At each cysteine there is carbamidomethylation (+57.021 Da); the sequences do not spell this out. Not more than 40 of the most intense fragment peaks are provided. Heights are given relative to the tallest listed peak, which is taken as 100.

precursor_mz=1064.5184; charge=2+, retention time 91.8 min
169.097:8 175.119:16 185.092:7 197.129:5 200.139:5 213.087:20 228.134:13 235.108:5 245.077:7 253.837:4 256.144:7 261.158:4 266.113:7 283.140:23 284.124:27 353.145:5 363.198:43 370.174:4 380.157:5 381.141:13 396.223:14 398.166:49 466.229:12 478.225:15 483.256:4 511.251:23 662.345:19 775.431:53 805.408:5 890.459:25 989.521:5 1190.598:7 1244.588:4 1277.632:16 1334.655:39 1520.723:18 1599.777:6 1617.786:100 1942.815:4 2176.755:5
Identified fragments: 478.225 = y5 | 662.345 = y7 | 775.431 = y8 | 890.459 = y9 | 989.521 = y10 | 1190.598 = y12 | 1277.632 = y13 | 1334.655 = y14 | 1520.723 = y15 | 1617.786 = y16 | 213.087 = b2 | 284.124 = b3 | 398.166 = b4 | 511.251 = b5 | 1599.777 = y16-H2O | 266.113 = b3-H2O | 380.157 = b4-H2O | 381.141 = b4-NH3 | 185.092 = a2 | 370.174 = a4 | 483.256 = a5 | 169.097 = internal PA | 200.139 = internal NL-CO | 228.134 = internal NL | 283.140 = internal PAN | 396.223 = internal PANL
Ranking:
1. DPANLPWGSSNVDIAIDSTGV | good, 90%
Mods: none
Molecular formula: C92H142N24O34
Calculated mass: 2127.0120 Da
Mass error: +4.8 ppm
Explained intensity: 80%
Bond coverage: 13 of 20
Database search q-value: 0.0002
From protein: Glyceraldehyde-3-phosphate dehydrogenase 3 (TDH3, P00359)
Organism: Saccharomyces cerevisiae
Stretches of unproven order: D1-P2, S10-N11, A15-I16, D17-V21

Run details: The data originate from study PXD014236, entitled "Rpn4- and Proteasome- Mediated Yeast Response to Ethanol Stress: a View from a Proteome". Sample source (organism): Saccharomyces cerevisiae. Baker's yeast strains (wild type, RPN4 deletion, and reduced-proteasome PRE1 promoter mutant) were exposed briefly to ethanol. The proteomes were compared to see how the ubiquitin-proteasome system and Rpn4 shape the ethanol stress response. Sample details: medium: YPD. Enzyme used for proteolysis: trypsin. Analysis was carried out on Q Exactive HF.